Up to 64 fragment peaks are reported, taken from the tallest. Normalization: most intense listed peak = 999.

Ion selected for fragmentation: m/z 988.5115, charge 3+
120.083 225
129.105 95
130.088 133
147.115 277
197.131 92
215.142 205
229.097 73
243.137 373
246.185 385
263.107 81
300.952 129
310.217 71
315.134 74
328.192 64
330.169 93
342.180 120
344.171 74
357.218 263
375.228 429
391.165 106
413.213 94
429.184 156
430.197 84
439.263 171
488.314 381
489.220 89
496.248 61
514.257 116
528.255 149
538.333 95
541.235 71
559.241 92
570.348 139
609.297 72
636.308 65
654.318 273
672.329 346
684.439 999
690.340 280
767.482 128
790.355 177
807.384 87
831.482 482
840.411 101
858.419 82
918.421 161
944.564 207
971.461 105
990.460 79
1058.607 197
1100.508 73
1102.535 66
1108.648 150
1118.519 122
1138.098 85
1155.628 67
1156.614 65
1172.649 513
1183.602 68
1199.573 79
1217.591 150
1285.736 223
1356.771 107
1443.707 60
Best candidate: IESTTGTPAMEVFDQAINNIM[+15.9949]PVLEVK
Conf.: secure, 99%
Mods: oxidation on M21
Theoretical neutral mass: 2962.4668 Da
Error: +15.5 ppm
Explained intensity: 81%
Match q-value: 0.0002
Precursor neutral mass: 2962.513 Da
Order not shown by the fragments: I1-E2, T4-T7, P8-E11, F13-Q15, P22-V23
Peak labels:
120.083 225 imm. F
129.105 95 y1-H2O
130.088 133 y1-NH3
147.115 277 y1
197.131 92 int PV
215.142 205 a2
229.097 73 int NN
243.137 373 b2
246.185 385 y2
263.107 81 int FD
300.952 129 unknown
310.217 71 int PVL
315.134 74 int DQA
328.192 64 unknown
330.169 93 b3
342.180 120 int INN
344.171 74 int M[+15.9949]PV
357.218 263 y3-H2O
375.228 429 y3
391.165 106 int FDQ
413.213 94 b4-H2O
429.184 156 int PAME
430.197 84 unknown
439.263 171 int PVLE
488.314 381 y4
489.220 89 int NNIM[+15.9949]
496.248 61 unknown
514.257 116 b5-H2O
528.255 149 int PAMEV
538.333 95 int PVLEV
541.235 71 unknown
559.241 92 unknown
570.348 139 unknown
609.297 72 unknown
636.308 65 unknown
654.318 273 unknown
672.329 346 b7-H2O
684.439 999 y6
690.340 280 b7
767.482 128 y7-CH4SO
790.355 177 unknown
807.384 87 unknown
831.482 482 y7
840.411 101 unknown
858.419 82 unknown
918.421 161 unknown
944.564 207 y8
971.461 105 b10-H2O
990.460 79 unknown
1058.607 197 y9
1100.508 73 b11-H2O
1102.535 66 unknown
1108.648 150 y10-CH4SO
1118.519 122 b11
1138.098 85 unknown
1155.628 67 y10-NH3
1156.614 65 unknown
1172.649 513 y10
1183.602 68 unknown
1199.573 79 b12-H2O
1217.591 150 b12
1285.736 223 y11
1356.771 107 y12
1443.707 60 unknown

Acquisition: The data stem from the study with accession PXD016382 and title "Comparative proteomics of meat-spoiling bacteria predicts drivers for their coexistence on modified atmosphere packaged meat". Sample details: material: bacterial cells; medium: meat simulation medium; time: exponential growth phase. Digestion: trypsin. MS instrument: Q Exactive HF-X | fragmentation: HCD.